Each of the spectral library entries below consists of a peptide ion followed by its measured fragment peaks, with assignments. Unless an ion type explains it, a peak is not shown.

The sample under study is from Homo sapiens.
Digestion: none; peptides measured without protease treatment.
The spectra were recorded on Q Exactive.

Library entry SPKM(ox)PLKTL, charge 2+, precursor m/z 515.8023
-----
  132.102:0.207 [y_1]
  157.097:0.317 [a_2]
  185.092:0.299 [b_2]
  215.139:0.229 [y_2-H2O]
  233.149:0.802 [y_2]
  313.187:0.353 [b_3]
  339.240:0.268 [int. PLK]
  361.244:0.280 [y_3]
  460.226:0.543 [b_4]
  483.805:1.000 [precursor-CH4SO++]
  486.274:0.172 [int. KM(ox)PL]
  506.796:0.551 [precursor-H2O++]
  571.383:0.473 [y_5]
  606.359:0.266 [b_6-CH4SO]
  652.346:0.114 [b_6-H2O]
  654.417:0.132 [y_6-CH4SO]
  670.358:0.872 [b_6]
  718.422:0.234 [y_6]
  734.457:0.487 [b_7-CH4SO]
  798.453:0.909 [b_7]
  835.505:0.620 [b_8-CH4SO]
  846.512:0.773 [y_7]
  943.563:0.625 [y_8]
-----
ID confidence: very strong

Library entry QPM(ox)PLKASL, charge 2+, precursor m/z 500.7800
-----
  132.102:0.438 [y_1]
  209.092:0.120 [b_2-NH3]
  219.134:0.455 [y_2]
  339.239:0.193 [int. PLK]
  356.127:0.764 [b_3-NH3]
  410.277:0.151 [int. PLKA]
  418.266:0.382 [y_4]
  497.310:0.165 [int. PLKAS]
  565.281:0.148 [b_5-H2O]
  566.266:0.210 [b_5-NH3]
  610.390:0.144 [y_6-H2O]
  628.401:1.000 [y_6]
  711.441:0.268 [y_7-CH4SO]
  764.413:0.235 [b_7-H2O]
  765.396:0.253 [b_7-NH3]
  775.438:0.202 [y_7]
  851.439:0.174 [b_8-H2O]
  852.427:0.140 [b_8-NH3]
  869.448:0.098 [b_8]
-----
ID confidence: very strong

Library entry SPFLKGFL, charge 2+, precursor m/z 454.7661
-----
  132.102:0.114 [y_1]
  157.097:0.383 [a_2]
  177.102:0.027 [int. GF-CO]
  185.092:0.182 [b_2]
  205.097:0.028 [int. GF]
  217.133:0.106 [int. PF-CO]
  242.186:0.072 [int. LK]
  245.129:0.067 [int. PF]
  261.160:0.027 [y_2-H2O]
  279.171:0.025 [y_2]
  314.150:0.028 [b_3-H2O]
  332.161:0.073 [b_3]
  358.212:0.032 [int. PFL]
  362.722:0.013 [y_6++]
  389.255:0.030 [int. FLK]
  417.250:0.012 [a_4]
  445.246:0.023 [b_4]
  445.761:0.019 [precursor-H2O++]
  446.276:0.124 [y_4-H2O]
  464.287:0.328 [y_4]
  486.308:0.027 [int. PFLK]
  543.331:0.016 [int. PFLKG]
  573.339:0.012 [b_5]
  577.370:0.356 [y_5]
  630.362:0.042 [b_6]
  690.398:0.106 [int. PFLKGF]
  724.442:0.581 [y_6]
  749.434:0.101 [a_7]
  759.414:0.018 [b_7-H2O]
  777.429:0.068 [b_7]
  821.494:1.000 [y_7]
-----
ID confidence: very strong